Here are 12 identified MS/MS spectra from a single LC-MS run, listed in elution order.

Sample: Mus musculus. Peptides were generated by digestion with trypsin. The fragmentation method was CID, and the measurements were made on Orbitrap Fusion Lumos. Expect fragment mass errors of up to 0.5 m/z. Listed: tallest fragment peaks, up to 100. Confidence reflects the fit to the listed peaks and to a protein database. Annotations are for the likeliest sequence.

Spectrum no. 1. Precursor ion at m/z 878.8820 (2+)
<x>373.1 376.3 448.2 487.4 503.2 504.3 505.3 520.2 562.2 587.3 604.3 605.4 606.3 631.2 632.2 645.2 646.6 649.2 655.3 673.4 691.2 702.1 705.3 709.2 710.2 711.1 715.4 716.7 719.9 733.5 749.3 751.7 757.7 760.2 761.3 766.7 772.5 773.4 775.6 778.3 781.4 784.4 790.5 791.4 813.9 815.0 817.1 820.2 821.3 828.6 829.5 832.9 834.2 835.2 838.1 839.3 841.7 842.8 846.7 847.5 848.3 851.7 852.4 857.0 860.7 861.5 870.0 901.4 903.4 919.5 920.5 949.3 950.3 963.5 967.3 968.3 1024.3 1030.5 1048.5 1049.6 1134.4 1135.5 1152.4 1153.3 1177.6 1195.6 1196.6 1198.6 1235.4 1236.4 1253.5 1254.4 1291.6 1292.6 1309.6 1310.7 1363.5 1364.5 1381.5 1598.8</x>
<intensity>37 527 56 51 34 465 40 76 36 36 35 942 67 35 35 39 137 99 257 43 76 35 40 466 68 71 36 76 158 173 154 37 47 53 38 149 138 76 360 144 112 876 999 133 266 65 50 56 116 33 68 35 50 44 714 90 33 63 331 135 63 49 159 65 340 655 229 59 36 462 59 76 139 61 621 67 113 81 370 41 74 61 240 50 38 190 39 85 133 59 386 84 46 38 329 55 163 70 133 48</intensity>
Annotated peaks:
  376.3 y1+ +K[+229.1629]
  504.3 y2+ +Q
  605.4 y3+ +T
  733.5 y4+ +Q
  790.5 y5+ +G
  919.5 y6+ +E
  1048.5 y7+ +E
  1195.6 y8+ +M[+15.9949]
  1309.6 y9+ +N
  655.3 y9++
  719.9 y10++ +E
  784.4 y11++ +E
  448.2 b3+ +[+42.0106]-M[+15.9949]EE
  562.2 b4+ +N
  709.2 b5+ +M[+15.9949]
  838.1 b6+ +E
  967.3 b7+ +E
  1024.3 b8+ +G
  1152.4 b9+ +Q
  1253.5 b10+ +T
  1381.5 b11+ +Q
  487.4 y2-NH3+
  587.3 y3-H2O+
  715.4 y4-H2O+
  772.5 y5-H2O+
  901.4 y6-H2O+
  1030.5 y7-H2O+
  1177.6 y8-H2O+
  1291.6 y9-H2O+
  691.2 b5-H2O+
  820.2 b6-H2O+
  821.3 b6-NH3+
  949.3 b7-H2O+
  950.3 b7-NH3+
  1134.4 b9-H2O+
  1235.4 b10-H2O+
  1363.5 b11-H2O+
  870.0 parent-H2O++
  505.3 y2+ M+1
  606.3 y3+ M+1
  710.2 b5+ M+1
  791.4 y5+ M+1
  839.3 b6+ M+1
  920.5 y6+ M+1
  968.3 b7+ M+1
  1049.6 y7+ M+1
  1153.3 b9+ M+1
  1196.6 y8+ M+1
  1254.4 b10+ M+1
  1310.7 y9+ M+1
First choice: [+42.0106]-M[+15.9949]EENM[+15.9949]EEGQTQK[+229.1629] [very high, 99%]
Monoisotopic mass: 1755.7494 Da | Precursor error: +0.0 ppm | Explained intensity: 69% | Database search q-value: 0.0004 | Organism: Mus musculus

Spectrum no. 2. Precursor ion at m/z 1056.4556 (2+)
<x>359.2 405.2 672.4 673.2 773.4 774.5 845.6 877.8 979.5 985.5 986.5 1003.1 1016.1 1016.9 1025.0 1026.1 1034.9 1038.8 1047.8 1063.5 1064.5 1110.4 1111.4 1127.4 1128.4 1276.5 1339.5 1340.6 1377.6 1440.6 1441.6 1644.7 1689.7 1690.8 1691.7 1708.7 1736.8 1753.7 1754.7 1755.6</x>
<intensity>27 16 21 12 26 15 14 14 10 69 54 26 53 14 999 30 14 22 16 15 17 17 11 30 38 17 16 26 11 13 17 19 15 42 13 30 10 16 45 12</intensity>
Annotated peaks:
  405.2 y3+ +ETR
  1127.4 y9+
  359.2 b1+ +[+229.1629]-E
  672.4 b4+ +PSE
  773.4 b5+ +T
  985.5 b7+ +PD
  1689.7 b13-H2O+
  1690.8 b13-NH3+
  673.2 b4+ M+1
  774.5 b5+ M+1
  986.5 b7+ M+1
  1691.7 b13-NH3+ M+1
First choice: [+229.1629]-EPSETPDQC[+57.0215]M[+15.9949]TADETR [high, 90%]
Monoisotopic mass: 2110.8986 Da | Precursor error: -0.9 ppm | Explained intensity: 18% | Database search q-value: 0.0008 | Organism: Mus musculus

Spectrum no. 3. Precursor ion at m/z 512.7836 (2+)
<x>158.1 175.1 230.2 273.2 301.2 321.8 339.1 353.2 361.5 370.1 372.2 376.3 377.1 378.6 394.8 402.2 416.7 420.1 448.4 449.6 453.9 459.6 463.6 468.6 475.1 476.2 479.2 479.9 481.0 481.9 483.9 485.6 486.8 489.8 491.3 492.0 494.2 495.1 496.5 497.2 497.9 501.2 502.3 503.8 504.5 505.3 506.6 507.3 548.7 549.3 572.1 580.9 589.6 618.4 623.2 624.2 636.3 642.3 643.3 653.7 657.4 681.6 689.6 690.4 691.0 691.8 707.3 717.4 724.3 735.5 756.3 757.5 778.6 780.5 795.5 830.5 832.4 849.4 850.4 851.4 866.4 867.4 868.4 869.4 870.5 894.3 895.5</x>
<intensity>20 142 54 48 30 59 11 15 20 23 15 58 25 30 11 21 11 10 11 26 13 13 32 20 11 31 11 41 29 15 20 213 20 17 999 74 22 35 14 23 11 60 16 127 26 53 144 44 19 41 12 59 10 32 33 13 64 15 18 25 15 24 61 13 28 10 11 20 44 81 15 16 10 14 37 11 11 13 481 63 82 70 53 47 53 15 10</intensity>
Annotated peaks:
  175.1 y1+ +R
  476.2 y4+ +SVD
  623.2 y5+ +F
  724.3 y6+ +T
  301.2 b1+ +[+229.1629]-A
  402.2 b2+ +T
  549.3 b3+ +F
  636.3 b4+ +S
  735.5 b5+ +V
  850.4 b6+ +D
  158.1 y1-NH3+
  618.4 b4-H2O+
  503.8 parent-H2O++
  624.2 y5+ M+1
  851.4 b6+ M+1
First choice: [+229.1629]-ATFSVDR [very high, 99%]
Monoisotopic mass: 1023.5552 Da | Precursor error: -2.5 ppm | Explained intensity: 28% | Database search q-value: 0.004 | Organism: Mus musculus

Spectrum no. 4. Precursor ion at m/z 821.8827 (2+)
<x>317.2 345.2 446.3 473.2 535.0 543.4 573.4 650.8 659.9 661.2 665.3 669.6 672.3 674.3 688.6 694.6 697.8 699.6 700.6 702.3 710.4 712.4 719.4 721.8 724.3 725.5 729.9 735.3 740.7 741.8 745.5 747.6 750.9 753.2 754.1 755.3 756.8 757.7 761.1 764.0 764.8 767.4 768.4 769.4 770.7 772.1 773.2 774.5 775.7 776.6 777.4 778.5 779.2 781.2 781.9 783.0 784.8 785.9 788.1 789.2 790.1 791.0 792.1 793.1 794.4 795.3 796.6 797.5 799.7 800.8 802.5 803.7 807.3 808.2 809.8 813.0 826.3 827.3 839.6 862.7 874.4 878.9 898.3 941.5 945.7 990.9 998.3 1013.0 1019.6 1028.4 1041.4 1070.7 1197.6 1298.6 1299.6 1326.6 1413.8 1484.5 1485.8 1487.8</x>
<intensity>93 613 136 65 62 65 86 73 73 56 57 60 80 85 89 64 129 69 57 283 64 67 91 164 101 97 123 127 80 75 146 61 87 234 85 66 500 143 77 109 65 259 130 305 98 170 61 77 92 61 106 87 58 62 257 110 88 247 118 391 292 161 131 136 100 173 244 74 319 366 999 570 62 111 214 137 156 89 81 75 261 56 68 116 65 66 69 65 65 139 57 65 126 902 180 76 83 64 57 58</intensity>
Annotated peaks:
  446.3 y4+
  672.3 y6+ +PE
  769.4 y7+ +P
  826.3 y8+ +G
  941.5 y9+ +D
  1298.6 y12+ +PME
  345.2 b1+ +[+229.1629]-D
  573.4 b3+ +PM
  702.3 b4+ +E
  874.4 b6+ +DG
  1197.6 b9+ +PPE
  1326.6 b10+ +E
  674.3 a4+
  317.2 y3+ or a1+
  813.0 parent-H2O++
  827.3 y8+ M+1
  1299.6 y12+ M+1
First choice: [+229.1629]-DPMEDGPPEEAAR [very high, 99%]
Monoisotopic mass: 1641.7507 Da | Precursor error: +0.1 ppm | Explained intensity: 25% | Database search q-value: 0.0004 | Organism: Mus musculus

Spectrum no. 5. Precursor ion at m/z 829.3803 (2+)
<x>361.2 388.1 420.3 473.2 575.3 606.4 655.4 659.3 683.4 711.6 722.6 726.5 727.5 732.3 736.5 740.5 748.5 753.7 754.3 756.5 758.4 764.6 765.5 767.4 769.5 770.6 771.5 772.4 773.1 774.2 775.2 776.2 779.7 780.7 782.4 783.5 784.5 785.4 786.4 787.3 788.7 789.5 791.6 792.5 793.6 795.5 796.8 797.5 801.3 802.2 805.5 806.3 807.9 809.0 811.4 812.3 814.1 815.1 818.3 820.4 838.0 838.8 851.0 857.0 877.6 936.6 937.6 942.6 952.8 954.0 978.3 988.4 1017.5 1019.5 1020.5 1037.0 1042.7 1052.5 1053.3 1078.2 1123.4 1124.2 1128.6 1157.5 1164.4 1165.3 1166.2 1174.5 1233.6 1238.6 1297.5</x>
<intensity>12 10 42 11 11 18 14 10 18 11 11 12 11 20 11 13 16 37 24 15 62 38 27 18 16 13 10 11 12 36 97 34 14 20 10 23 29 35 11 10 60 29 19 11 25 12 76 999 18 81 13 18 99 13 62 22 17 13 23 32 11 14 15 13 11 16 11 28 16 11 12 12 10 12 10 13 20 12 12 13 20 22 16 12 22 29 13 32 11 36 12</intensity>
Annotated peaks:
  420.3 y3+ +MNR
  1123.4 b8+
  1238.6 b9+ +D
  758.4 b5-H2O+
  820.4 parent-H2O++
First choice: [+229.1629]-MTISNM[+15.9949]EADMNR [high, 90%]
Monoisotopic mass: 1656.7473 Da | Precursor error: -0.7 ppm | Explained intensity: 6% | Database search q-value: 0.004 | Organism: Mus musculus

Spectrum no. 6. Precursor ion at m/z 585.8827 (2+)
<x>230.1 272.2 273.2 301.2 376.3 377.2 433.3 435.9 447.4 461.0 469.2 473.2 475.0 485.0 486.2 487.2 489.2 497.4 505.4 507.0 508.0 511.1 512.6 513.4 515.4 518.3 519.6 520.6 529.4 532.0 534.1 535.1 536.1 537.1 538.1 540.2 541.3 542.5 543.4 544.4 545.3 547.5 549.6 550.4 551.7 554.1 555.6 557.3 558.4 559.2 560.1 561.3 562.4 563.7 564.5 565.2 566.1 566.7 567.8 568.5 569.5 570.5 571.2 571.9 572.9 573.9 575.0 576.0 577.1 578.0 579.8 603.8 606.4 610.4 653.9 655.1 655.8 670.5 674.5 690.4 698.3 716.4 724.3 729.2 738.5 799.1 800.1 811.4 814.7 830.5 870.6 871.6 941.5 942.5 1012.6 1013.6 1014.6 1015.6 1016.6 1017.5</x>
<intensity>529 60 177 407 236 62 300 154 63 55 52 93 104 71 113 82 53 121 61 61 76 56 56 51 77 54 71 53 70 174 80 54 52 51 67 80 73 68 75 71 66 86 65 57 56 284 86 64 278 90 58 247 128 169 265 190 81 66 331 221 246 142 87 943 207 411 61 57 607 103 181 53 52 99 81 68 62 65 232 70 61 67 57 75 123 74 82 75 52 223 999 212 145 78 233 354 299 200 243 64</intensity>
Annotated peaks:
  376.3 y1+ +K[+229.1629]
  433.3 y2+ +G
  561.3 y3+ +Q
  674.5 y4+ +L
  870.6 y6+ +PV
  435.9 y6++
  301.2 b1+ +[+229.1629]-A
  497.4 b3+ +PV
  610.4 b4+ +L
  738.5 b5+ +Q
  543.4 y3-H2O+
  273.2 a1+
  577.1 parent-H2O++
  377.2 y1+ M+1
  871.6 y6+ M+1
First choice: [+229.1629]-APVLQGK[+229.1629] [high, 95%]
Monoisotopic mass: 1169.7538 Da | Precursor error: -2.5 ppm | Explained intensity: 28% | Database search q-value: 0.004

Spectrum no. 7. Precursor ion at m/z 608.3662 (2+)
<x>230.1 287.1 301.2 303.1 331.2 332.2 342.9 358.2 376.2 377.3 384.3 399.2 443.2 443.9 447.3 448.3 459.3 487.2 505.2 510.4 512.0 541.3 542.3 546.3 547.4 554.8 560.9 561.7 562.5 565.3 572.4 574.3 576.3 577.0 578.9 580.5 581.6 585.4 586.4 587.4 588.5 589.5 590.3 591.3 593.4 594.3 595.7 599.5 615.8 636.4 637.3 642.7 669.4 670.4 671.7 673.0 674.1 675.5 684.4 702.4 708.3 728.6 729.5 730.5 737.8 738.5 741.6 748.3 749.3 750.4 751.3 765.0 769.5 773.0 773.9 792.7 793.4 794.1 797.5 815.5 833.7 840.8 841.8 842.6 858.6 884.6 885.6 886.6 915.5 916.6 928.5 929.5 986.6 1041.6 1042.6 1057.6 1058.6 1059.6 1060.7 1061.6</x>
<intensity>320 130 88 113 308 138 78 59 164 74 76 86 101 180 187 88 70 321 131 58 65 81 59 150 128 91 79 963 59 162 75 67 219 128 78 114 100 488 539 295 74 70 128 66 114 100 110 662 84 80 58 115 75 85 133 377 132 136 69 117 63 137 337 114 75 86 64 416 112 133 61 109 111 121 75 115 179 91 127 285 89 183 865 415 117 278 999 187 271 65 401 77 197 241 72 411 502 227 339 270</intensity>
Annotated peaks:
  729.5 y6+
  858.6 y7+ +E
  915.5 y8+ +G
  301.2 b1+ +[+229.1629]-A
  358.2 b2+ +G
  487.2 b3+ +E
  702.4 b5+ +QS
  815.5 b6+ +I
  928.5 b7+ +L
  1041.6 b8+ +L
  384.3 y3-NH3+
  684.4 b5-H2O+
  797.5 b6-H2O+
  459.3 a3+
  599.5 parent-H2O++
  730.5 y6+ M+1
  916.6 y8+ M+1
  929.5 b7+ M+1
  1042.6 b8+ M+1
First choice: [+229.1629]-AGEQSILLR [very high, 99%]
Monoisotopic mass: 1214.7186 Da | Precursor error: -0.6 ppm | Explained intensity: 19% | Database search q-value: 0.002 | Organism: Mus musculus

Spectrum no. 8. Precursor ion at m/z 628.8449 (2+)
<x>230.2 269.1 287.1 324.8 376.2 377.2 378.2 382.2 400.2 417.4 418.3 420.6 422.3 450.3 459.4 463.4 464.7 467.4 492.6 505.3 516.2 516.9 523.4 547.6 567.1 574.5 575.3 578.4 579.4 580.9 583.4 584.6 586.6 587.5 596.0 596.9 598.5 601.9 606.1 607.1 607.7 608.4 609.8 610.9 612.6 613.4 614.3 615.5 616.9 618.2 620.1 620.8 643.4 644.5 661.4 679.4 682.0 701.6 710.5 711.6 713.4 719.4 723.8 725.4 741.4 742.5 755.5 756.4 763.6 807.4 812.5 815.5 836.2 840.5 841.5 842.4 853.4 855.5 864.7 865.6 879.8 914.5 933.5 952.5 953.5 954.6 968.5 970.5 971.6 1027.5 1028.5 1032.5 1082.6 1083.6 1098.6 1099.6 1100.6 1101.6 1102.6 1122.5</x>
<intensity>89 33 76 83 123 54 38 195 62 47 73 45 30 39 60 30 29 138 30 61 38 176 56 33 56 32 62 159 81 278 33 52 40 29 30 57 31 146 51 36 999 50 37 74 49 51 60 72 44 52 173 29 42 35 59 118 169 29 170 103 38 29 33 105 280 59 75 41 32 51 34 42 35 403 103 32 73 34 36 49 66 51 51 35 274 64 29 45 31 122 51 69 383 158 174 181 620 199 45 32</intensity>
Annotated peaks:
  417.4 y3+ +LER
  516.2 y4+ +V
  679.4 y5+ +Y
  807.4 y6+ +Q
  970.5 y7+ +Y
  450.3 b2+ +[+229.1629]-GY
  578.4 b3+ +Q
  741.4 b4+ +Y
  840.5 b5+ +V
  953.5 b6+ +L
  1082.6 b7+ +E
  400.2 y3-NH3+
  661.4 y5-H2O+
  952.5 y7-H2O+
  422.3 a2+
  713.4 a4+
  812.5 a5+
  620.1 parent-H2O++
  579.4 b3+ M+1
  742.5 b4+ M+1
  841.5 b5+ M+1
  954.6 b6+ M+1
  971.6 y7+ M+1
  1083.6 b7+ M+1
First choice: [+229.1629]-GYQYVLER [very high, 99%]
Monoisotopic mass: 1255.6764 Da | Precursor error: -0.9 ppm | Explained intensity: 29% | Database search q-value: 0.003 | Organism: Mus musculus

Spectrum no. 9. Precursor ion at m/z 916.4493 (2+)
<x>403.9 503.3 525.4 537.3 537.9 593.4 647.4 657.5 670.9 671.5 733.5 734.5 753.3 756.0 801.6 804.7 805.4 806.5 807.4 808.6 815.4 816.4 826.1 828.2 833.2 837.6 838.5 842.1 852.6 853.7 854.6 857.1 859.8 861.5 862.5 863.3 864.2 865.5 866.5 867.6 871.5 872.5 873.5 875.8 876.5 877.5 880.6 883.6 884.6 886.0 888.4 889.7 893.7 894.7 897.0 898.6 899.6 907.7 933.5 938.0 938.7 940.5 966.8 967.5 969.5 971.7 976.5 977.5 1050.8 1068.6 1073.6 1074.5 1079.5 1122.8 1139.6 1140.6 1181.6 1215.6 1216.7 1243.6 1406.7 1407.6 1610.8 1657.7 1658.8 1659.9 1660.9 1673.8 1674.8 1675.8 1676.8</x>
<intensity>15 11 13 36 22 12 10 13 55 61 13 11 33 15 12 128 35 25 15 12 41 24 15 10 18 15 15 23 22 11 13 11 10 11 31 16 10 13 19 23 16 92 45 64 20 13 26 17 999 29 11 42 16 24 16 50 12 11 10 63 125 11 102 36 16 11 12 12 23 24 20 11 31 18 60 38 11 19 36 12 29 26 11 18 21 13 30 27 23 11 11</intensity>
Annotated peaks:
  753.3 y4+
  967.5 y6+ +TL
  1068.6 y7+ +T
  966.8 b6+
  1079.5 b7+ +L
  938.7 a6+
First choice: [+229.1629]-NC[+57.0215]M[+15.9949]LTTLC[+57.0215]C[+57.0215]GK[+229.1629] [high, 90%]
Monoisotopic mass: 1830.8866 Da | Precursor error: -1.4 ppm | Explained intensity: 11% | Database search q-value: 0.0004 | Organism: Mus musculus

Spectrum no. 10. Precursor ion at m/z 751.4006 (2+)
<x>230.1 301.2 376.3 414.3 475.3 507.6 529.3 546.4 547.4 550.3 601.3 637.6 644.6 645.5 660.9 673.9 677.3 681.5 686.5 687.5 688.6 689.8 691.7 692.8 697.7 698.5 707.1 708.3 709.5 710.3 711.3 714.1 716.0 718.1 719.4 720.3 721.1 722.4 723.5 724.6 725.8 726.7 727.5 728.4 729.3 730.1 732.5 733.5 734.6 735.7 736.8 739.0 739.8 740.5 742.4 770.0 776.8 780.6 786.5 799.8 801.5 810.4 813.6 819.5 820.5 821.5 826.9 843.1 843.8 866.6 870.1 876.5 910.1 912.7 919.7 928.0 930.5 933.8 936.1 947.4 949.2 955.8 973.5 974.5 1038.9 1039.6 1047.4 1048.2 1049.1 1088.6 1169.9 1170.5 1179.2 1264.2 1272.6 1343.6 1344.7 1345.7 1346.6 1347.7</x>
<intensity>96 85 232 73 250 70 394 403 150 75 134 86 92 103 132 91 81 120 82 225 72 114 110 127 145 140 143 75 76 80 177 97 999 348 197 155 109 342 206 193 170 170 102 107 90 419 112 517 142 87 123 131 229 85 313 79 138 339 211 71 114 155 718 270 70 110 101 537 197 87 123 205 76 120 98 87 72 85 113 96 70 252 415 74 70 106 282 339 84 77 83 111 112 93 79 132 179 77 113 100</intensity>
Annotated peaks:
  376.3 y1+ +K[+229.1629]
  550.3 y3+ +SS
  681.5 y4+ +M
  810.4 y5+ +E
  973.5 y6+ +Y
  1088.6 y7+ +D
  601.3 y8++ +L
  301.2 b1+ +[+229.1629]-A
  414.3 b2+ +L
  529.3 b3+ +D
  821.5 b5+ +YE
  1039.6 b7+ +MS
  742.4 parent-H2O++
  974.5 y6+ M+1
First choice: [+229.1629]-ALDYEMSSK[+229.1629] [high, 90%]
Monoisotopic mass: 1500.7900 Da | Precursor error: -2.2 ppm | Explained intensity: 14% | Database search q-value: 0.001 | Organism: Mus musculus

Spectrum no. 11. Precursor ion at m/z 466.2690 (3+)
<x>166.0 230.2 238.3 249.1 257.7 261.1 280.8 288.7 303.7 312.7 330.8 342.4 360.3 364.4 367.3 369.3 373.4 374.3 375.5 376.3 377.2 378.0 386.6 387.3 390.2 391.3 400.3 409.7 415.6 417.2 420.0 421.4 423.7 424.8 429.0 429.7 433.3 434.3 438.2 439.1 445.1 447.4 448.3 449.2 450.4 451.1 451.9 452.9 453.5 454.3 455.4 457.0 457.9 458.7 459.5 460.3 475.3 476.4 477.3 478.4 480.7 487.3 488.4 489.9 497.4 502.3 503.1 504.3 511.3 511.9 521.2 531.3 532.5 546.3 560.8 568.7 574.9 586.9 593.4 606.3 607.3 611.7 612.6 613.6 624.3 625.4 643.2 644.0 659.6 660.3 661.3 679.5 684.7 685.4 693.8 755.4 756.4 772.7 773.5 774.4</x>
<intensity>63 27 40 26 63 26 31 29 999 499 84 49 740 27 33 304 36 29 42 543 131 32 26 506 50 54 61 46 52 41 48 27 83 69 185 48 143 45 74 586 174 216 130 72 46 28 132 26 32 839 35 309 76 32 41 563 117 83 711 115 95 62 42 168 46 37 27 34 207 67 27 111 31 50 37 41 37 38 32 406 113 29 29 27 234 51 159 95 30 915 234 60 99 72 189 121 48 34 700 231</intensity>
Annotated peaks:
  376.3 y1+ +K[+229.1629]
  477.3 y2+ +T
  624.3 y3+ +M[+15.9949]
  312.7 y3++
  369.3 y4++ +I
  400.3 b2+ +[+229.1629]-AV
  531.3 b3+ +M
  660.3 b4+ +E
  330.8 b4++
  773.5 b5+ +I
  387.3 b5++
  511.3 b7++ +M[+15.9949]T
  755.4 b5-H2O+
  451.9 b6-H2O++
  377.2 y1+ M+1
  478.4 y2+ M+1
  532.5 b3+ M+1
  625.4 y3+ M+1
  661.3 b4+ M+1
  756.4 b5-H2O+ M+1
  774.4 b5+ M+1
First choice: [+229.1629]-AVMEIM[+15.9949]TK[+229.1629] [very high, 99%]
Monoisotopic mass: 1395.7871 Da | Precursor error: -1.4 ppm | Explained intensity: 40% | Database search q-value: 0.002 | Organism: Mus musculus

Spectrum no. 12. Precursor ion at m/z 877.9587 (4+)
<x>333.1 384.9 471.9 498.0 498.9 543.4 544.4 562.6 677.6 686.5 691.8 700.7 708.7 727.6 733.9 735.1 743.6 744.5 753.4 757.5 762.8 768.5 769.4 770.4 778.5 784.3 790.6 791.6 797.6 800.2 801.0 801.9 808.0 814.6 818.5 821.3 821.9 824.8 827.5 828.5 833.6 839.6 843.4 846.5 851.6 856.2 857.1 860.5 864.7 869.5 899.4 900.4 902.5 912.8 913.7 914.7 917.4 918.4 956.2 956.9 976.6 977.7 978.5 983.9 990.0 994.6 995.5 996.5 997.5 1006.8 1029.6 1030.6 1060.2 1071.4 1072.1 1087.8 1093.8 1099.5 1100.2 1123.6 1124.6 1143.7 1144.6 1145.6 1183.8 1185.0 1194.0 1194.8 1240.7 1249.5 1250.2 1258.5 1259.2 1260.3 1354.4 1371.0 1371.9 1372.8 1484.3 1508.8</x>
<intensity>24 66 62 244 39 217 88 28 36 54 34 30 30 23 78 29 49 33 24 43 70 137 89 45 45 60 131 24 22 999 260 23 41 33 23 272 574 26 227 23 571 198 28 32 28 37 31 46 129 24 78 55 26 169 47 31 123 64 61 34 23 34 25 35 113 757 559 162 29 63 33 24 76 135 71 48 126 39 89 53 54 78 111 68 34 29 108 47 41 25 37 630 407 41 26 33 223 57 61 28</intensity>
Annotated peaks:
  333.1 y3+ +TGR
  543.4 y5+ +PL
  768.5 y7+ +PQ
  994.6 y9+ +PE
  498.0 y9++
  1123.6 y10+ +E
  1240.7 y22++
  827.5 y22+++
  1029.6 b8+
  1144.6 b9+ +D
  912.8 b14++
  1071.4 b17++ +STE
  1194.0 b20++ +GST
  1258.5 b21++ +E
  976.6 y9-H2O+
  800.2 y15++ or b11++
  544.4 y5+ M+1
  769.4 y7+ M+1
  995.5 y9+ M+1
  1030.6 b8+ M+1
  1145.6 b9+ M+1
First choice: [+229.1629]-LGLTEQASDPK[+229.1629]PGASTEGSTEPEPQPLTGR [very high, 99%]
Monoisotopic mass: 3507.8099 Da | Precursor error: -1.2 ppm | Explained intensity: 44% | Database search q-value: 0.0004 | Organism: Mus musculus